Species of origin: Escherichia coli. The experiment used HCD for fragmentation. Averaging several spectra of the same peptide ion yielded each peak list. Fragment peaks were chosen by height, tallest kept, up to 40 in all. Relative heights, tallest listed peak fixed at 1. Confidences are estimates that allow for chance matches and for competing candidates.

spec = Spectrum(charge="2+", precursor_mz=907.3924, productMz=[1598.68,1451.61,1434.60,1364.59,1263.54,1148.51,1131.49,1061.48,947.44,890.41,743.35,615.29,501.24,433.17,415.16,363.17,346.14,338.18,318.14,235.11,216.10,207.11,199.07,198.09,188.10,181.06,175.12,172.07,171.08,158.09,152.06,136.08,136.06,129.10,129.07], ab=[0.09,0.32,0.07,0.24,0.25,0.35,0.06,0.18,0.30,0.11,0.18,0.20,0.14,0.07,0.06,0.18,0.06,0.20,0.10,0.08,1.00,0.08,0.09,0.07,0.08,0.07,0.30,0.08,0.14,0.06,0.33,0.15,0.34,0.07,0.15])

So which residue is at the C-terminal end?
R = arginine.

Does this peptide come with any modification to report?
No modification to report.

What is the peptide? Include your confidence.
  TNFSTDSNGFQNYYR 0.99

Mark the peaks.
175.12 [y1], 338.18 [y2], 501.24 [y3], 615.29 [y4], 743.35 [y5], 890.41 [y6], 947.44 [y7], 1061.48 [y8], 1148.51 [y9], 1263.54 [y10], 1364.59 [y11], 1451.61 [y12], 1598.68 [y13], 216.10 [b2], 363.17 [b3], 158.09 [y1-NH3], 1131.49 [y9-NH3], 1434.60 [y12-NH3], 198.09 [b2-H2O], 199.07 [b2-NH3], 346.14 [b3-NH3], 433.17 [b4-NH3], 188.10 [a2], 172.07 [int NG], 207.11 [int FS-CO], 235.11 [int FS], 136.08 [imm. Y]